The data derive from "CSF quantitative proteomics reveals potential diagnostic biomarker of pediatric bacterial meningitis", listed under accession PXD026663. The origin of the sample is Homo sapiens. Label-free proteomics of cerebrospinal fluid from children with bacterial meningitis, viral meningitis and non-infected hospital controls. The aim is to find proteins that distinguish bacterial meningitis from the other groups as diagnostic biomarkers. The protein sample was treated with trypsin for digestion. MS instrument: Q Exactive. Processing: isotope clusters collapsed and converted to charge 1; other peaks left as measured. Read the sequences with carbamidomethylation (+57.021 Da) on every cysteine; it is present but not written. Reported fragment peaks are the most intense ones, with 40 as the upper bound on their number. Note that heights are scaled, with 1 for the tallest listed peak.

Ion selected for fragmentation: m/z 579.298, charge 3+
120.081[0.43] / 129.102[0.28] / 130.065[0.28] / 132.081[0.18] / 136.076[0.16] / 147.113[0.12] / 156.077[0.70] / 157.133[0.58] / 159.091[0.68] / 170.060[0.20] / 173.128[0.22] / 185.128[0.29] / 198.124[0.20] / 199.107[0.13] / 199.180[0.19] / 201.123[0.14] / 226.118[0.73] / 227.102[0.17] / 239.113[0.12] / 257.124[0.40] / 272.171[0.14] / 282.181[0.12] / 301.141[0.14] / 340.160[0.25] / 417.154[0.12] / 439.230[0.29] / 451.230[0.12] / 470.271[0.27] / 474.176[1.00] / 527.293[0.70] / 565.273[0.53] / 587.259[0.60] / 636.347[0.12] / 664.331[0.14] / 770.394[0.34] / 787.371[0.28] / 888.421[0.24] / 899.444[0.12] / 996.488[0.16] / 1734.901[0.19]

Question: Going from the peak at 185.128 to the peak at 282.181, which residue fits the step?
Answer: Gap of 97.053 observed, consistent with residue mass 97.053 for proline (P).

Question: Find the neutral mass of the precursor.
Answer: It is 1734.872 Da, since (m/z − 1.00728) × 3 gives that value.

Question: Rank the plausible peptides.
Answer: ALPQPQNVTSLLGCTH (99%)

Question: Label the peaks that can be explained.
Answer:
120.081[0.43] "none" / 129.102[0.28] "none" / 130.065[0.28] "none" / 132.081[0.18] "none" / 136.076[0.16] "none" / 147.113[0.12] "none" / 156.077[0.70] "y1" / 157.133[0.58] "a2" / 159.091[0.68] "none" / 170.060[0.20] "none" / 173.128[0.22] "none" / 185.128[0.29] "b2" / 198.124[0.20] "none" / 199.107[0.13] "none" / 199.180[0.19] "none" / 201.123[0.14] "none" / 226.118[0.73] "none" / 227.102[0.17] "none" / 239.113[0.12] "y2-H2O" / 257.124[0.40] "y2" / 272.171[0.14] "none" / 282.181[0.12] "b3" / 301.141[0.14] "none" / 340.160[0.25] "internal PQN" / 417.154[0.12] "y3" / 439.230[0.29] "internal PQNV" / 451.230[0.12] "internal PQPQ" / 470.271[0.27] "none" / 474.176[1.00] "y4" / 527.293[0.70] "none" / 565.273[0.53] "internal PQPQN" / 587.259[0.60] "y5" / 636.347[0.12] "none" / 664.331[0.14] "none" / 770.394[0.34] "none" / 787.371[0.28] "y7" / 888.421[0.24] "y8" / 899.444[0.12] "none" / 996.488[0.16] "none" / 1734.901[0.19] "none"

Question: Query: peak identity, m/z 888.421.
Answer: Identity of m/z 888.421: y8 - the last 8 residues (TSLLGCTH), charge 1+.

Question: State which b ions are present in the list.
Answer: b2 and b3.

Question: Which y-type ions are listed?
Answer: y1, y2, y3, y4, y5, y7 and y8.